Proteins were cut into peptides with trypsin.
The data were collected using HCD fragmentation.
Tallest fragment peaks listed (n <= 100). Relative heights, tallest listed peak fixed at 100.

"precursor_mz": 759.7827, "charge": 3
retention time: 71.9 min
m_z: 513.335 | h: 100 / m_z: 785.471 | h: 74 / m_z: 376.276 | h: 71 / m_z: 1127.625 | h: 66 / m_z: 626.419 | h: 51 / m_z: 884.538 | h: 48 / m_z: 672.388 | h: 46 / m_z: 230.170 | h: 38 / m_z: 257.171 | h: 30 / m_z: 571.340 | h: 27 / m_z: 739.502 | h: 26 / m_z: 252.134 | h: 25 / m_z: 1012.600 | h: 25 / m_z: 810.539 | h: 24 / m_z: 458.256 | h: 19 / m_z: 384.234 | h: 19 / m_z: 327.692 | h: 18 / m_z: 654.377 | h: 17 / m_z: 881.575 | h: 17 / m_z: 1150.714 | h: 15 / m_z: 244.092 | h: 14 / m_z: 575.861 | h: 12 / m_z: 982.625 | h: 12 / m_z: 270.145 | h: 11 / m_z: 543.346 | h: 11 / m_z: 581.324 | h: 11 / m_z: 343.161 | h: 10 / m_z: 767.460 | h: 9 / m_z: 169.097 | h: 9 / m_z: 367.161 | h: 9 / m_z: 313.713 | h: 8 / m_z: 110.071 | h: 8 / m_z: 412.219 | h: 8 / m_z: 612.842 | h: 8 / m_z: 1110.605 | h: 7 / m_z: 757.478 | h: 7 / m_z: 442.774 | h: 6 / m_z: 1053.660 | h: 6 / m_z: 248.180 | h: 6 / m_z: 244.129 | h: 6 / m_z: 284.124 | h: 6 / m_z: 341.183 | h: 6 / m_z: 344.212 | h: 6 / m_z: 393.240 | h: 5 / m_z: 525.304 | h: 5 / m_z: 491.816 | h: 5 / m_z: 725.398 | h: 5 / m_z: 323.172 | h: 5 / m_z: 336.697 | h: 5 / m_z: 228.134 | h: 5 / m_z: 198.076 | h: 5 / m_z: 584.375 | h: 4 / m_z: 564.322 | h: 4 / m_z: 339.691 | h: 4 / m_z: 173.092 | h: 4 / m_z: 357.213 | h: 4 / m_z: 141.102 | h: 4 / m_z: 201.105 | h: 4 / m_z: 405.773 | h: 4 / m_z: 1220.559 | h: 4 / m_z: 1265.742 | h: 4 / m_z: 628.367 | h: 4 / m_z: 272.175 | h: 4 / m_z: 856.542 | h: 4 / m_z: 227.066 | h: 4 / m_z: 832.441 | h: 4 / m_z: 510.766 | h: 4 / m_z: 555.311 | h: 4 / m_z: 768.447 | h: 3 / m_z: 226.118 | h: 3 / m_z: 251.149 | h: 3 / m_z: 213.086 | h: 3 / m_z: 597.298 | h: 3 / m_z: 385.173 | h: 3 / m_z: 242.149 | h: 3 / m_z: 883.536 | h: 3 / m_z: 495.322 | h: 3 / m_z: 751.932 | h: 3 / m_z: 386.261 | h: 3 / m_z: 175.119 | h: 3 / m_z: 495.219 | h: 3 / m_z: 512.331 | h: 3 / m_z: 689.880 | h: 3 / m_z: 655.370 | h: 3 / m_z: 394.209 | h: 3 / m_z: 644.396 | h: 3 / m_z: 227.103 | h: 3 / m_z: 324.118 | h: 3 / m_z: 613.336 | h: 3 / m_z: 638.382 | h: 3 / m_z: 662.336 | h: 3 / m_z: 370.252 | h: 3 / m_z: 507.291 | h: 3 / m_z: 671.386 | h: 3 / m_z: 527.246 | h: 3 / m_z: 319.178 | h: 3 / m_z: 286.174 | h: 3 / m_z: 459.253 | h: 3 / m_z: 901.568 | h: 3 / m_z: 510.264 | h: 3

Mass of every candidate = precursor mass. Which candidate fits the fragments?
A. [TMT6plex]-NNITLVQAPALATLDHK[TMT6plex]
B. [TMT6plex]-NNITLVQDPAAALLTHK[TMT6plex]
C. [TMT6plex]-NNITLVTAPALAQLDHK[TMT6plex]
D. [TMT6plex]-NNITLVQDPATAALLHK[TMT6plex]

D, i.e. [TMT6plex]-NNITLVQDPATAALLHK[TMT6plex]. Matched b and y ions: 12 for A, 17 for B, 10 for C and 24 for D.

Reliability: 99%
Fragment matches:
- Imm-H, 110.071
- internal-PA-CO, 141.102
- internal-PA, 169.097
- internal-AT, 173.092
- internal-DP, 213.086
- internal-ATA-H2O, 226.118
- internal-NI, 228.134
- cleaved tag, 230.170
- internal-QD, 244.092
- internal-ATA, 244.129
- internal-LH, 251.149
- internal-PAT-H2O, 252.134
- y2²⁺, 257.171
- internal-PAT, 270.145
- internal-DPA, 284.124
- y3²⁺, 313.713
- internal-PATA, 341.183
- internal-VQD, 343.161
- b1, 344.212
- internal-TAAL, 357.213
- y4²⁺, 370.252
- y1, 376.276
- internal-DPAT, 385.173
- y5²⁺, 405.773
- internal-PATAA, 412.219
- b2, 458.256
- y7²⁺, 491.816
- y2-H2O, 495.322
- y2, 513.335
- internal-PATAAL, 525.304
- a3, 543.346
- b3, 571.340
- y9²⁺, 575.861
- y3, 626.419
- a4, 644.396
- b4-H2O, 654.377
- b4, 672.388
- y4, 739.502
- a5, 757.478
- b5-H2O, 767.460
- b5-NH3, 768.447
- b5, 785.471
- y5, 810.539
- a6, 856.542
- y6, 881.575
- b6, 884.538
- y7, 982.625
- b7, 1012.600
- y8, 1053.660
- b8-NH3, 1110.605
- b8, 1127.625
- y9, 1150.714
- y10, 1265.742